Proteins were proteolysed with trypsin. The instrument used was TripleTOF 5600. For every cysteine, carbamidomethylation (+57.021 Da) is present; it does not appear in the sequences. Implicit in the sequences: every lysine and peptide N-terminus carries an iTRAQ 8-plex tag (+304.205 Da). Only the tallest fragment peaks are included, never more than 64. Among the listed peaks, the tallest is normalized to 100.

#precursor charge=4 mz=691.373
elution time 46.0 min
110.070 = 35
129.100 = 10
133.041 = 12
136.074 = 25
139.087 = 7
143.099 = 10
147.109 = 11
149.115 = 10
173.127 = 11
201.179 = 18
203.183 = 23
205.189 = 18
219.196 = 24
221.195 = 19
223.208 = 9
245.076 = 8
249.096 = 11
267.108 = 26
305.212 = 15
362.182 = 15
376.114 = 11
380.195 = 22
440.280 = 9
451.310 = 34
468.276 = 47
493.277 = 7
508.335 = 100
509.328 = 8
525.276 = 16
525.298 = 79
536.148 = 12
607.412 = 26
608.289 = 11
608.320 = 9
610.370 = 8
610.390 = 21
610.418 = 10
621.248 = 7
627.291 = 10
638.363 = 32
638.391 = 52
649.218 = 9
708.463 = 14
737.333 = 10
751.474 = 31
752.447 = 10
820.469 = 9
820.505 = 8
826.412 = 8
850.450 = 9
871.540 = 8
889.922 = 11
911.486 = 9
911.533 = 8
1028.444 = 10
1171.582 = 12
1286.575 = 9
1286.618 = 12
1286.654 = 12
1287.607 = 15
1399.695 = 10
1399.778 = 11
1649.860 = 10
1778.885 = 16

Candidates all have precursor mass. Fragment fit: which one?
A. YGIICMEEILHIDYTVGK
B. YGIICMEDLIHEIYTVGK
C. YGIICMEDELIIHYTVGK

Answer: B
b and y ions matched in the spectrum: 10 for A, 14 for B and 11 for C.

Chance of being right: 0.99
Matched peaks:
y2: 508.335
b2: 525.298
b3: 638.391
b1: 468.276
imm H: 110.070
y1: 451.310
b4: 751.474
y3: 607.412
internal-HE: 267.108
imm Y: 136.074
internal-IHE: 380.195
a3: 610.390
b12: 1778.885
internal-IHE-H2O: 362.182
whole tag: 305.212
y4: 708.463
internal-CMED: 536.148
b7: 1171.582
b8: 1286.618
b9: 1399.695
b11: 1649.860
b5: 911.486
a1: 440.280
internal-ED: 245.076
internal-LIHE: 493.277